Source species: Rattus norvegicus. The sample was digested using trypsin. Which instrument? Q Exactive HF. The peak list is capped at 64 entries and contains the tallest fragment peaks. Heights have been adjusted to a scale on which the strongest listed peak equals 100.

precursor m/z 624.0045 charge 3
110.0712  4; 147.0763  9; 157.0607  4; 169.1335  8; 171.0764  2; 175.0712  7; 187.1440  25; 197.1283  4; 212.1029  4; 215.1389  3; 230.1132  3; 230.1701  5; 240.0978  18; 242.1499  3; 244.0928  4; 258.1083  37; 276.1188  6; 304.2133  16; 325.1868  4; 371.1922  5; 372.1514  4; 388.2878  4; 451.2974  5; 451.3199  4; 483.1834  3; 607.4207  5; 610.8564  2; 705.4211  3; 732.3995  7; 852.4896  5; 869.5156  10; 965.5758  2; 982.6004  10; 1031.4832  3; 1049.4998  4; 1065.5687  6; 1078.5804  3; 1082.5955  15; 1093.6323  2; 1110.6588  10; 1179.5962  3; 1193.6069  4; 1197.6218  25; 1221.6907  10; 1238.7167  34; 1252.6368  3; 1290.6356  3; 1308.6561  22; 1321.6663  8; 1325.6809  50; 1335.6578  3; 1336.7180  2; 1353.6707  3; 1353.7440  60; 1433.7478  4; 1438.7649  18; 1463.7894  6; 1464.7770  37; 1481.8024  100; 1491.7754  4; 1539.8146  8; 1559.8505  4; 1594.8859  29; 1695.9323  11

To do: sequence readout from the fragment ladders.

From precursor m/z 624.0045 and charge 3+, the neutral mass comes to 1868.992 Da.

Beginning at water plus a proton (19.018), read the y ions from the C-terminus:
y1 451.3199: +432.3021 = K(+304.21)
y2 607.4207: +156.1008 = R
y4 869.5156: +262.0949 = maybe D + F, or M + M; order not shown
y5 982.6004: +113.0848 = L/I
y6 1110.6588: +128.0584 = Q
y7 1238.7167: +128.0579 = Q
y8 1353.7440: +115.0273 = D
y9 1481.8024: +128.0584 = Q
y10 1594.8859: +113.0835 = L/I
y11 1695.9323: +101.0464 = T
From the end of the y ladder to the whole peptide (MH+): 174.07 = perhaps S + S

b ladder, starting at 1.007 for a proton, read from the N-terminus:
b2 175.0712: +174.0639 = perhaps S + S
b3 276.1188: +101.0476 = T

Result: {174.0639}TLQDQQL{262.0949}RK(+304.21), incomplete where a mass is shown. I and L are not distinguished.

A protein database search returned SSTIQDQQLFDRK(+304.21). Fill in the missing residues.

- SS: calculated 174.064, observed 174.0639
- FD: calculated 262.095, observed 262.0949
Total: 1868.992 Da calculated, 1868.992 Da from the precursor.

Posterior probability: 0.99
Peak assignments:
147.0763: a2
157.0607: b2-H2O
175.0712: b2
187.1440: int. TI-CO
197.1283: int. TI-H2O
215.1389: int. TI
242.1499: int. IQ
244.0928: int. QD
258.1083: b3-H2O
276.1188: b3
304.2133: y2++
371.1922: b4-H2O
372.1514: int. QDQ
451.3199: y1
607.4207: y2
610.8564: y7-H2O++
705.4211: y3-NH3
732.3995: y9-H2O++
852.4896: y4-NH3
869.5156: y4
965.5758: y5-NH3
982.6004: y5
1093.6323: y6-NH3
1110.6588: y6
1221.6907: y7-NH3
1238.7167: y7
1336.7180: y8-NH3
1353.7440: y8
1463.7894: y9-H2O
1464.7770: y9-NH3
1481.8024: y9
1594.8859: y10
1695.9323: y11